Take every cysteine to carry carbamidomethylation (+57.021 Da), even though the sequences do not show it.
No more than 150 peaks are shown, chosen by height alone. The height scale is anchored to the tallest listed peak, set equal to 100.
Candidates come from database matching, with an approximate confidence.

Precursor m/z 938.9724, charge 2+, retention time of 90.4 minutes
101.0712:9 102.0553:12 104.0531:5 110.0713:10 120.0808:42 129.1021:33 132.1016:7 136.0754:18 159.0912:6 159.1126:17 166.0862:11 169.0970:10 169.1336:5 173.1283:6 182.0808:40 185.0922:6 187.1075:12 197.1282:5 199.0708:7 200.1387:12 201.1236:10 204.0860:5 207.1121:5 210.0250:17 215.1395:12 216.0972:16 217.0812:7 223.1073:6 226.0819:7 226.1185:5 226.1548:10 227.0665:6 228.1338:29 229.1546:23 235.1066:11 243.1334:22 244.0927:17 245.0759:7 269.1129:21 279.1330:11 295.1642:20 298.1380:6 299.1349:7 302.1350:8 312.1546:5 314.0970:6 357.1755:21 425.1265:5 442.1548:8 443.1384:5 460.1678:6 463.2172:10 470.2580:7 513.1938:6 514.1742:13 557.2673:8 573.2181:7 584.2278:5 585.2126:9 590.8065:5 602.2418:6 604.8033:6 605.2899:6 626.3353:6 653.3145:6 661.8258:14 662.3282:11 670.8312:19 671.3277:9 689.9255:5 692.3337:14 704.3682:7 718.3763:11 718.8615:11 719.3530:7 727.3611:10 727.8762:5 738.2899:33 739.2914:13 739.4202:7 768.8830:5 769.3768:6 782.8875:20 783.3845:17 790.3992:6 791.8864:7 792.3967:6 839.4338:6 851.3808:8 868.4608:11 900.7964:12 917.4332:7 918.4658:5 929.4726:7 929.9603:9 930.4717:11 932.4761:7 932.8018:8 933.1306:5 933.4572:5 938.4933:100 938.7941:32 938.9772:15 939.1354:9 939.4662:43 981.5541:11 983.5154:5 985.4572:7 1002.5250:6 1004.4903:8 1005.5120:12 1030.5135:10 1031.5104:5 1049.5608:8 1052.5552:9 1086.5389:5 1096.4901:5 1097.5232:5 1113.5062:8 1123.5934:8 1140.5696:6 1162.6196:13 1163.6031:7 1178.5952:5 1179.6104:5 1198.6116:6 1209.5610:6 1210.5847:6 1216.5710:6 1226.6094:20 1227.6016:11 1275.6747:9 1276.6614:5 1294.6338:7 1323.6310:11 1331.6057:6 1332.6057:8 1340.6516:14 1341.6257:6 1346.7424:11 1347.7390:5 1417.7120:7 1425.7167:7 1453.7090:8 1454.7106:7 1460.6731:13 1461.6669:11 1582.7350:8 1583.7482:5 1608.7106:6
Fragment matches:
182.0808	y1
295.1642	y2
1162.6196	y9
1346.7424	y11
244.0927	b2
460.1678	b4
602.2418	b6
985.4572	b9
557.2673	b10++
1226.6094	b11
1340.6516	b12
670.8312	b12++
791.8864	b14++
226.0819	b2-H2O
227.0665	b2-NH3
314.0970	b3-NH3
442.1548	b4-H2O
443.1384	b4-NH3
513.1938	b5-H2O
514.1742	b5-NH3
584.2278	b6-H2O
585.2126	b6-NH3
1096.4901	b10-NH3
604.8033	b11-H2O++
605.2899	b11-NH3++
1323.6310	b12-NH3
661.8258	b12-H2O++
718.8615	b13-NH3++
782.8875	b14-H2O++
839.4338	b15-H2O++
101.0712	a1
216.0972	a2
1198.6116	a11
929.9603	p-H2O++
938.9772	p++
357.1755	NLE internal
470.2580	INLE internal
102.0553	imm. E
136.0754	imm. Y
662.3282	b12-H2O++ iso1
671.3277	b12++ iso1
783.3845	b14-H2O++ iso1
1347.7390	y11 iso1
Best hit: QDSEAAINRQINLELY
Match confidence: high, 99%
Runners-up: none in contention
Modifications: none; Theoretical neutral mass: 1875.9327 Da; Error: -1.3 ppm; Matched intensity: 30%; Cleavages seen: 11 of 15; Protein match: Ferritin heavy chain (FTH1, P02794); Organism: Homo sapiens; Neutral mass: 1875.930 Da; Order taken from the database: Q1-D2, S3-E4, N8-R9, L13-E14

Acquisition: Species of origin: Homo sapiens. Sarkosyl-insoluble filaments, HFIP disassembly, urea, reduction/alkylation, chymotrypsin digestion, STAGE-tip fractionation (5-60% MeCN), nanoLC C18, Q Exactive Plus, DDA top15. Recorded for this sample: material: prefrontal cortex, sarkosyl-insoluble filament extract; clinical group: FTLD-TDP type C; extract: sarkosyl-insoluble, chymotrypsin digest; fraction: 2. Digested with chymotrypsin. Acquired on Q Exactive Plus with HCD.